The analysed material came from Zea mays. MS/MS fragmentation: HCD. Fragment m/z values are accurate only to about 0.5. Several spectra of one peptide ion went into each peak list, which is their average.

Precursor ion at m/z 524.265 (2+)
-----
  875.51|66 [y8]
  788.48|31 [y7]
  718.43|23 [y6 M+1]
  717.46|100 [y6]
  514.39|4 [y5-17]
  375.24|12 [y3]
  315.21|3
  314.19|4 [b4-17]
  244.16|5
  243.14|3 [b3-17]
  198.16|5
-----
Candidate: ATSAWGVEAR (prob. 0.90)
Elemental formula: C45H70N14O15; Calculated monoisotopic mass: 1046.5145 Da; Matched intensity: 95%; Protein: Asparagine synthetase [glutamine-hydrolyzing] (ASN1, P49094); Taxon: Zea mays; Stretches of unproven order: A1-T2, W5-V7, E8-R10